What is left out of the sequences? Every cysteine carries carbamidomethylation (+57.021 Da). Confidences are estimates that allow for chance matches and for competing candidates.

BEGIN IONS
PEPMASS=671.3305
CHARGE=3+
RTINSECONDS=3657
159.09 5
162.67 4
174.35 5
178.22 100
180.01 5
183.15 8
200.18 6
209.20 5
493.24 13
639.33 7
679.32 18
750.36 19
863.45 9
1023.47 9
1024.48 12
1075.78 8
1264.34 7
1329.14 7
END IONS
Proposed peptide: DGHLNK[GG]PICIAWSSSGR (0.90)
Chemical formula: C85H134N28O27S | Mass error: +0.1 ppm | Intensity explained: 30% | Bond coverage: 5 of 16 | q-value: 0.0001 | From protein: Deubiquitinating protein VCPIP1 (VCPIP1, Q96JH7) | Residues: 336-352 | Species: Homo sapiens | Measured neutral mass: 2010.970 Da | Order not fixed by the main ion series: D1-I8, S13-R17
Peak identities:
| m/z | ion |
|---|---|
| 159.09 | imm. W |
| 493.24 | y5 |
| 679.32 | y6 |
| 750.36 | y7 |
| 863.45 | y8 |
| 1023.47 | y9 |

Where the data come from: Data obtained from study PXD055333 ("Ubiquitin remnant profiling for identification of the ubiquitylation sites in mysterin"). The biological source of the sample is Homo sapiens. Conditions of this sample: strain: HEK293T; material: cells; genotype: mysterin RING finger mutant (H4014N) overexpression; extract: K-ε-GG ubiquitin remnant peptide enrichment. Digestion protease: trypsin. Fragmentation: HCD; instrument: Orbitrap Fusion Lumos.